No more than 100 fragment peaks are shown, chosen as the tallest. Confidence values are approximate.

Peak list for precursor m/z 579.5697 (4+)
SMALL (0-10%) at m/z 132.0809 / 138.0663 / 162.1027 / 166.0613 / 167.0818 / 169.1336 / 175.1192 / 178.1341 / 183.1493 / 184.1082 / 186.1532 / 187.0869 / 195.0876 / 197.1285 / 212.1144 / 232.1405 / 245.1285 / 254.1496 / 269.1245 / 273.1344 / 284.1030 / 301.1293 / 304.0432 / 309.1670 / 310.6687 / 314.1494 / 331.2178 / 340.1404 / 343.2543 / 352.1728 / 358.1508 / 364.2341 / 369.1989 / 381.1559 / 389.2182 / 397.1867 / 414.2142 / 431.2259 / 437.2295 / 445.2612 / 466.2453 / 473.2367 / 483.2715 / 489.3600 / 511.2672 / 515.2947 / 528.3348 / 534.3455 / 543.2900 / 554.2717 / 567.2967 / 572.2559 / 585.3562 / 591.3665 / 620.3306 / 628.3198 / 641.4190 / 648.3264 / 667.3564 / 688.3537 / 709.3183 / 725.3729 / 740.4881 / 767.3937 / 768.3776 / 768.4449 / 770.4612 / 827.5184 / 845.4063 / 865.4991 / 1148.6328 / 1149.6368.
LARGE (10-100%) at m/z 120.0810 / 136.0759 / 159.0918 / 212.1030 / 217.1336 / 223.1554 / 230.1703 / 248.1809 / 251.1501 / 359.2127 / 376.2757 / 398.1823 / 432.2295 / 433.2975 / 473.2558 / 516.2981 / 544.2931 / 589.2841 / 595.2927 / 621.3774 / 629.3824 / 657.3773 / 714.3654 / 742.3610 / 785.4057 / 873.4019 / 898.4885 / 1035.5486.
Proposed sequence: [+229.1629]-ENALLPNWLHLPVGYHGR - near certain, 99%
Share of listed intensity explained: 66%; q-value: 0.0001; Protein match: Fumarylacetoacetase (Fah, P35505); Location: 145-162; Species: Mus musculus
Annotated peaks: y1 +R at 175.1192 | y2 +G at 232.1405 | y3 +H at 369.1989 | y5 +GY at 589.2841 | y6 +V at 688.3537 | y7 +P at 785.4057 | y8 +L at 898.4885 | y9 +H at 1035.5486 | y10 +L at 1148.6328 | b1 +[+229.1629]-E at 359.2127 | b2 +N at 473.2558 | b3 +A at 544.2931 | b4 +L at 657.3773 | b5 +L at 770.4612 | y3-17 at 352.1728 | y5-17 at 572.2559 | y7-17 at 768.3776 | a1 at 331.2178 | a2 at 445.2612 | a3 at 516.2981 | a4 at 629.3824 | int. PV-28 at 169.1336 | int. PN-28 at 184.1082 | int. HG at 195.0876 | int. PV at 197.1285 | int. PN at 212.1030 | int. LH-28 at 223.1554 | int. LH at 251.1501 | int. PVG at 254.1496 | int. NW-28 at 273.1344 | int. NW at 301.1293 | int. GYH at 358.1508 | int. LHL at 364.2341 | int. PNW at 398.1823 | int. NWL at 414.2142 | int. WLH at 437.2295 | int. LPNW at 511.2672 | int. PVGYH at 554.2717 | int. PNWLH at 648.3264 | immonium Y at 136.0759 | immonium W at 159.0918 | cleaved tag at 230.1703

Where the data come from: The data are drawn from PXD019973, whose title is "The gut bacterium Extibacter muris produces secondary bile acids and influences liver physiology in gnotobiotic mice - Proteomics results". The origin of the sample is Mus musculus. Sample details: material: liver. The peptides result from digestion with trypsin. Mass spectrometer used: Q Exactive HF.